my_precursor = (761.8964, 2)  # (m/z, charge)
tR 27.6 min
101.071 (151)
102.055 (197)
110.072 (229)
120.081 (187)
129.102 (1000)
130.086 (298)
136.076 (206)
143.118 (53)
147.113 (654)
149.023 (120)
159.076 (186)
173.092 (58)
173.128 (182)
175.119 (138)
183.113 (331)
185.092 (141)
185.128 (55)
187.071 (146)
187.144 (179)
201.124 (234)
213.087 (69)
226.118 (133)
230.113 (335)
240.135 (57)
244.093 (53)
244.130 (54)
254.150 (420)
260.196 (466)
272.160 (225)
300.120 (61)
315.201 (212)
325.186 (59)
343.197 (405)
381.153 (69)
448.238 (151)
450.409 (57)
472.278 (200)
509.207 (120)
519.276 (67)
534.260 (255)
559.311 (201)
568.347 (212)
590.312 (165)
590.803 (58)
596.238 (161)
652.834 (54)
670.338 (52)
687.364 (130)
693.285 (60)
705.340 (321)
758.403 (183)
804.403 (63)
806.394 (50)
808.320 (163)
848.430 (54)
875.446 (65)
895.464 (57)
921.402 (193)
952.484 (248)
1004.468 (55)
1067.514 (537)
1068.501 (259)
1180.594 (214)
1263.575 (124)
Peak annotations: Imm-Q at 101.071 | Imm-H at 110.072 | y1-H2O at 129.102 | y1-NH3 at 130.086 | y1 at 147.113 | internal SA at 159.076 | a2 at 173.128 | b2-H2O at 183.113 | internal SP at 185.092 | internal AL at 185.128 | b2 at 201.124 | internal PD at 213.087 | internal SAA at 230.113 | b3-H2O at 254.150 | y2 at 260.196 | b3 at 272.160 | internal SPD at 300.120 | a4 at 315.201 | b4-H2O at 325.186 | b4 at 343.197 | internal N[+0.9840]GHA at 381.153 | y8^2+ at 448.238 | y4 at 472.278 | y10^2+ at 534.260 | y5 at 559.311 | y11^2+ at 590.803 | y13-H2O^2+ at 652.834 | y6-NH3 at 670.338 | y6 at 687.364 | y7 at 758.403 | y8 at 895.464 | y9 at 952.484 | y10 at 1067.514 | y11 at 1180.594
Candidate peptides:
- ISAALN[+0.9840]GHAQSPDIK (confidence 99%)
Mods: deamidation on N6
Chemical formula: C65H107N19O23
Calculated monoisotopic mass: 1521.7787 Da
Precursor mass error: -0.3 ppm
Cleavages seen: 12 of 14
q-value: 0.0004
Protein match: Protein bicaudal C homolog 1 (BICC1, Q9H694)
Location: 566-580

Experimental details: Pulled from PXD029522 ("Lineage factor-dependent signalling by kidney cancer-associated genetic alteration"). The sample comes from Homo sapiens. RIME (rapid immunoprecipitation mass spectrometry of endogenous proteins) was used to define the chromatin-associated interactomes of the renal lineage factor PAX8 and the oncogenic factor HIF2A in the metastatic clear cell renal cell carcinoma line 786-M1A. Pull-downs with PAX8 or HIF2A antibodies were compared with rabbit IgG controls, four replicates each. Sample conditions: material: cells; health: clear cell renal cell carcinoma; treatment: anti-HIF2A pull-down. Digestion was done with trypsin. Fragment spectra were generated by HCD and measured on Q Exactive.